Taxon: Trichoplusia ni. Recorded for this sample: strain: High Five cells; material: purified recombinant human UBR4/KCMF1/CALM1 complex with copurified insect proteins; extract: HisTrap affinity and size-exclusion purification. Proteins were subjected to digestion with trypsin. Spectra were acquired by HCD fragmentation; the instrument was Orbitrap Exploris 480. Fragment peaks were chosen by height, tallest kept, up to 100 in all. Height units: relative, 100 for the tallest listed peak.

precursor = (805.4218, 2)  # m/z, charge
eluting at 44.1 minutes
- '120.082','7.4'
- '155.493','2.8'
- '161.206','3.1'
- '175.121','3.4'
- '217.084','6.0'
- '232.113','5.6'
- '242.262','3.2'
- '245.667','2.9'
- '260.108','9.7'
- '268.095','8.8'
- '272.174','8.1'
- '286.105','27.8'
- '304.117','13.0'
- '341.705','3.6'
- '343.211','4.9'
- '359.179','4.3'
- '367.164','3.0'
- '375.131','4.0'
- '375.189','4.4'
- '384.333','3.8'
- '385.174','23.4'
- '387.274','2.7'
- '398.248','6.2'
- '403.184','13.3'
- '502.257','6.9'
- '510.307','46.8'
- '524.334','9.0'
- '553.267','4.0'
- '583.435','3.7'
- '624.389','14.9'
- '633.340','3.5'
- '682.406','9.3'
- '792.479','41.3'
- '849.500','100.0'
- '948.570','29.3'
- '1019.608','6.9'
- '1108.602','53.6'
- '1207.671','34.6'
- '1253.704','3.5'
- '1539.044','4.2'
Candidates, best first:
- DTSVVC[Carbamidomethyl]VGPAPLAAPR (firm, 99%)
PTMs: carbamidomethylation on C6
Calculated mass: 1608.8294 Da
Mass error: -0.2 ppm
Share of listed intensity explained: 83%
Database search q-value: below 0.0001
Species: Trichoplusia ni
Neutral mass: 1608.829 Da
Fragment matches: {"y1": 175.121, "b2": 217.084, "internal VC[Carbamidomethyl]-28": 232.113, "internal VC[Carbamidomethyl]": 260.108, "y2": 272.174, "b3-18": 286.105, "b3": 304.117, "y3": 343.211, "internal VVC[Carbamidomethyl]": 359.179, "a4": 375.189, "b4-18": 385.174, "b4": 403.184, "b5": 502.257, "y5-17": 510.307, "y6": 624.389, "y8": 792.479, "y9": 849.500, "y10": 948.570, "y11": 1108.602, "y12": 1207.671}